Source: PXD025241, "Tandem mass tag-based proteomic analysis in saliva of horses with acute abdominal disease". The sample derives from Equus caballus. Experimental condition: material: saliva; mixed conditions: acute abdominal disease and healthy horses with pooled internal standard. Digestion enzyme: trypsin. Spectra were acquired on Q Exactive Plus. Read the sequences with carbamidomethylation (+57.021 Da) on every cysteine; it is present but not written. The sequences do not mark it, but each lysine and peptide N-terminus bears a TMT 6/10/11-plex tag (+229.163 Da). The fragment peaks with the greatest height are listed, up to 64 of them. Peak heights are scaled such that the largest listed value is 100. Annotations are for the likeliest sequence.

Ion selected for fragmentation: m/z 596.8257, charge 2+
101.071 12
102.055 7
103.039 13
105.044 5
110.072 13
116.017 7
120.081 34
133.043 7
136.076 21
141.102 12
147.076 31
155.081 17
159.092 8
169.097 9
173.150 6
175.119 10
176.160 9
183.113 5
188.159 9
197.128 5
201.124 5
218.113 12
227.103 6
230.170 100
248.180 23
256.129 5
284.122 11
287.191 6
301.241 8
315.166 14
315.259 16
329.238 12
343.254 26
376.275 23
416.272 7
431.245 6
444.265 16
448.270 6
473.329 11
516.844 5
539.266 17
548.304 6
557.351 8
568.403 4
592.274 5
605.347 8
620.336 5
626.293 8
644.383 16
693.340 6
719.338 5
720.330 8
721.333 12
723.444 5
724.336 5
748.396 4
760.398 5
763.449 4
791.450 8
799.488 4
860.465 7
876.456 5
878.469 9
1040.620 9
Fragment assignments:
mz,ion
101.071,imm Q
120.081,imm F
147.076,y1
218.113,y2
230.170,intact tag
256.129,SPA internal
301.241,a1
315.166,y3
329.238,b1
416.272,a2
444.265,b2
557.351,b3
644.383,b4
791.450,b5
860.465,b6-H2O
Call: VDLSFSPAQ
Match confidence: 99%
Matched intensity: 40%
Bond coverage: 8 of 8
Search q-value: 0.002
Protein match: Alpha-2-macroglobulin (A2M, F6RI47)
Protein's organism: Equus caballus
Neutral mass: 1191.637 Da
Peptide ends: one end was not made by the enzyme
Residues whose order the peaks leave open: none